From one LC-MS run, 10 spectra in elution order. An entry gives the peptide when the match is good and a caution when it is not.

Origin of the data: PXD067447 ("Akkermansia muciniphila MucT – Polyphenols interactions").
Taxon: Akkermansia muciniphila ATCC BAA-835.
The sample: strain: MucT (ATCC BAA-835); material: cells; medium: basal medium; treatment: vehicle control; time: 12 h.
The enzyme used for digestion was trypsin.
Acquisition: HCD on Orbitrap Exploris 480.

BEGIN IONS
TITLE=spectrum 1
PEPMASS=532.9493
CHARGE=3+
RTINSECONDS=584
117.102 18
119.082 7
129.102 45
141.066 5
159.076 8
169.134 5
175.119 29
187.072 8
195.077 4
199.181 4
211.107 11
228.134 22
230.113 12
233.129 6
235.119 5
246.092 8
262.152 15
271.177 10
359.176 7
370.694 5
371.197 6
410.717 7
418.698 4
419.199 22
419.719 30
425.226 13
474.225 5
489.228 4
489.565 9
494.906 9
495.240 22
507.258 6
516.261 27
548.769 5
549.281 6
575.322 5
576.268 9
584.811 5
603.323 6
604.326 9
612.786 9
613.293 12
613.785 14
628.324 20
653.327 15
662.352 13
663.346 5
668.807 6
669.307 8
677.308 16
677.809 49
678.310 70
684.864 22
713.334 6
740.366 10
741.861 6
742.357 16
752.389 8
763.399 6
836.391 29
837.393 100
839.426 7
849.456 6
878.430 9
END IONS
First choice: TTASSK(ac)SSRSTSARK (60%)
Interpreted peaks:
129.102,y(1)-H2O
662.352,y(12) 2+
575.322,y(10) 2+

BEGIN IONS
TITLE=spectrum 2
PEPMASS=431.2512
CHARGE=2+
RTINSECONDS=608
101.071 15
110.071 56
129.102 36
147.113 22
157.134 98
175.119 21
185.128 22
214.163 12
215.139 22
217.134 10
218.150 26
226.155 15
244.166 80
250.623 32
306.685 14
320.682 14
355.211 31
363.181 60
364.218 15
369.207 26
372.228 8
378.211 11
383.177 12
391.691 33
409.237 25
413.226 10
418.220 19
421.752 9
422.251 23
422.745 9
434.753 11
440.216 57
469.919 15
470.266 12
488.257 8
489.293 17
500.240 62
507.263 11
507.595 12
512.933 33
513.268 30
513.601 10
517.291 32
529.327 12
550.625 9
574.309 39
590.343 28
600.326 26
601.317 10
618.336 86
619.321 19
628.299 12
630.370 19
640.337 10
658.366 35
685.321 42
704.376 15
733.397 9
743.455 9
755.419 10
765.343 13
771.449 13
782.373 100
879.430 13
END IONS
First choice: RFNVTPK (50%)
Interpreted peaks:
618.336,b(5)
244.166,y(2)
129.102,y(1)-H2O
517.291,b(4)
590.343,a(5)
600.326,b(5)-H2O
147.113,y(1)
418.220,b(3)
489.293,a(4)
226.155,y(2)-H2O
Likely co-fragmented peptide: ALEKRPFPPGQHGMR (4+, m/z 430.98): y(1) 175.119, b(2) 185.128, y(3) 363.181, y(4) 500.240, y(5) 628.299, y(6) 685.321, y(7) 782.373, y(8) 879.430

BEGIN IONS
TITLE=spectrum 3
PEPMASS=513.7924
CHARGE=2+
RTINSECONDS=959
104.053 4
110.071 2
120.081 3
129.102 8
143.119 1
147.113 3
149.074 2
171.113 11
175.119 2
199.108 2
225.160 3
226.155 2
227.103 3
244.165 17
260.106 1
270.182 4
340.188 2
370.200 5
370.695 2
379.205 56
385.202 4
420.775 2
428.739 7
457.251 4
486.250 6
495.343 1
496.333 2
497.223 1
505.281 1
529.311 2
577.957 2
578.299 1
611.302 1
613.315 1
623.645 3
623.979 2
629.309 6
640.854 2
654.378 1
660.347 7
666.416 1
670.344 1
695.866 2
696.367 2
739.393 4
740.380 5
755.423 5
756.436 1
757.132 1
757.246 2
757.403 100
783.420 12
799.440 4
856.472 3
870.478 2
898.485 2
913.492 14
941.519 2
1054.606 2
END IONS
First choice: not identified

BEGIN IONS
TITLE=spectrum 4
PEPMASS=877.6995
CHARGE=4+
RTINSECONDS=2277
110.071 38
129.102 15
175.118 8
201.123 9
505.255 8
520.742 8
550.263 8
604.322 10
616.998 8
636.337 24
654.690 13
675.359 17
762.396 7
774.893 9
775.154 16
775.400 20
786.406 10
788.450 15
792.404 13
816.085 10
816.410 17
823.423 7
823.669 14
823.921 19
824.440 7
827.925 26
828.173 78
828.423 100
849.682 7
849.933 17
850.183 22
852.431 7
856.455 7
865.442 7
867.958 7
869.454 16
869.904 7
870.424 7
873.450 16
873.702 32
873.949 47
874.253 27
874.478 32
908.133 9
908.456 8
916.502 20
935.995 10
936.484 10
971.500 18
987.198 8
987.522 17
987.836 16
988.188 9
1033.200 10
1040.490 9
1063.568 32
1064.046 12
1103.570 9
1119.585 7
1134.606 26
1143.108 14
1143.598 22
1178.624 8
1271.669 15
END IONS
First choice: no confident match

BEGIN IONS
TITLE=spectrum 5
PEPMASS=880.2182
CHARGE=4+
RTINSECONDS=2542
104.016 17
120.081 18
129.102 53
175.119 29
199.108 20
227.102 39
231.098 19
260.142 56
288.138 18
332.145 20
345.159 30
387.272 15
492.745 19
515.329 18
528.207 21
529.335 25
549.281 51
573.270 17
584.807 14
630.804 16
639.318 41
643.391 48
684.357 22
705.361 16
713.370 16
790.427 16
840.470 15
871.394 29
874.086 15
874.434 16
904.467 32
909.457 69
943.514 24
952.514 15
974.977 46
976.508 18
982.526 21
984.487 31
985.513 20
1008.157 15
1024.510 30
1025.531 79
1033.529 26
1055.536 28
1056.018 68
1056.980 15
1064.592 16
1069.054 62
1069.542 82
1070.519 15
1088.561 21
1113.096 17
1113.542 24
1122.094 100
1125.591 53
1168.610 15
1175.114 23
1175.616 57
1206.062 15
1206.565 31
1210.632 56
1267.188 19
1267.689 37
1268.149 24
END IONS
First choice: no peptide assigned

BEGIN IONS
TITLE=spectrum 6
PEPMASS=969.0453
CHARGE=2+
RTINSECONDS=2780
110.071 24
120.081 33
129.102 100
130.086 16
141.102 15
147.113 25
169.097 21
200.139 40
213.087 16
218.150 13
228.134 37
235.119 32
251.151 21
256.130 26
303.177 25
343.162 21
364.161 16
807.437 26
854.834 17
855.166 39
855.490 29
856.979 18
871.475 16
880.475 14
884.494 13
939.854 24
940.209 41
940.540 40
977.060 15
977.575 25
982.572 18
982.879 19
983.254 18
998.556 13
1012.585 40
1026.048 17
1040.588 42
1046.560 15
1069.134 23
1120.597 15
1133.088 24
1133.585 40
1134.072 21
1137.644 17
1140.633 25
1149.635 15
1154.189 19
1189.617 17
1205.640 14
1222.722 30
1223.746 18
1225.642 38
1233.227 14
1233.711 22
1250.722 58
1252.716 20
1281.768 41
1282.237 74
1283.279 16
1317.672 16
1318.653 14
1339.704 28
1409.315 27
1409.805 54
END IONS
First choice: unidentified

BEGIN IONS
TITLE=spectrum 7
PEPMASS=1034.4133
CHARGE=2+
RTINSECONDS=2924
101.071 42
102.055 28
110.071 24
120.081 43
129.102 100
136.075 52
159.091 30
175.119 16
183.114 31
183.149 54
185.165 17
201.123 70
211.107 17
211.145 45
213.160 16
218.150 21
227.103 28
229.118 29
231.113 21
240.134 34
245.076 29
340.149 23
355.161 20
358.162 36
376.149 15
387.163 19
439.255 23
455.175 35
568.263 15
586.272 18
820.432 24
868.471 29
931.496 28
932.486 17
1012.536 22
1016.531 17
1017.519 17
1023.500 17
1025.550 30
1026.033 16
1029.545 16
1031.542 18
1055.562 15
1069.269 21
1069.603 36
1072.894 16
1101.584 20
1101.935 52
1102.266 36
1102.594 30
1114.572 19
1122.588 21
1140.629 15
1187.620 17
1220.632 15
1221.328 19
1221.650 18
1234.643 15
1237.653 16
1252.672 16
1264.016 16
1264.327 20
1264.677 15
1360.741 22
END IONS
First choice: none found

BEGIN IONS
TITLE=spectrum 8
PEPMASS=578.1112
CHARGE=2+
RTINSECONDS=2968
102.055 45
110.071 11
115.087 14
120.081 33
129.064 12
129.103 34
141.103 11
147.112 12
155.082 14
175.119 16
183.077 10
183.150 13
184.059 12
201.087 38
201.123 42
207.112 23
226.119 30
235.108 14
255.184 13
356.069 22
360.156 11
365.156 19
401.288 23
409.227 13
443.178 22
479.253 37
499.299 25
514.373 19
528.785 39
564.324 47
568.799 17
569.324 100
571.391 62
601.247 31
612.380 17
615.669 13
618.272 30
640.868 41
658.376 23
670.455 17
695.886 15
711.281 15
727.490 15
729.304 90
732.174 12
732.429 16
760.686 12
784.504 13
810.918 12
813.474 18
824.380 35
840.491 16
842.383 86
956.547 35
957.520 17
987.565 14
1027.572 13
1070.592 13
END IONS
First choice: not identified

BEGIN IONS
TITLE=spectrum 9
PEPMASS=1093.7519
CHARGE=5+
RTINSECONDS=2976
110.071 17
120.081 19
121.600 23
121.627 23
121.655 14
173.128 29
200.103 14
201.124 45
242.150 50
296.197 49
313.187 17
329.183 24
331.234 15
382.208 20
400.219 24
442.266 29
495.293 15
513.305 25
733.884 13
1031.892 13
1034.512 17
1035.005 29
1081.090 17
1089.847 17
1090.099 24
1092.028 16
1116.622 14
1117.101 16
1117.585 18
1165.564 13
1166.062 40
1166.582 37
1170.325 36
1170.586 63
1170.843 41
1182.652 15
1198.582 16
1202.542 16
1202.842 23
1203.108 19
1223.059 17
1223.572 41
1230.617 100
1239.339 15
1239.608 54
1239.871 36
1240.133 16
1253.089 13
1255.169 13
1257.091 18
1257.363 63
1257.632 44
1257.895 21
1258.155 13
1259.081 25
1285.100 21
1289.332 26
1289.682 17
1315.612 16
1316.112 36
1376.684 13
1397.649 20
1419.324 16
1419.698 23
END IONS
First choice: unidentified

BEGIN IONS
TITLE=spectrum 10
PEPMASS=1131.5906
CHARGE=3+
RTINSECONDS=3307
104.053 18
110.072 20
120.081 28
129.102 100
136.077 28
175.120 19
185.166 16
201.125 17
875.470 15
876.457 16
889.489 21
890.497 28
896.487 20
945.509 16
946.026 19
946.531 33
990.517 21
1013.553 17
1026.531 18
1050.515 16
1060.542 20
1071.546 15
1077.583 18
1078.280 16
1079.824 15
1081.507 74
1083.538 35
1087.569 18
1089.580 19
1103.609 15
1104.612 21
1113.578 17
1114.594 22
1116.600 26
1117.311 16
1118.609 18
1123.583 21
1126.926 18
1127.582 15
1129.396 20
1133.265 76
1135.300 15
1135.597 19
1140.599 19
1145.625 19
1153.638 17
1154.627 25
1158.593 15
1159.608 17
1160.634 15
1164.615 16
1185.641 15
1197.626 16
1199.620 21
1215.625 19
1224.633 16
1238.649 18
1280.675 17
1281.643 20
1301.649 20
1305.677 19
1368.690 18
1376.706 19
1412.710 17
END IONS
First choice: unknown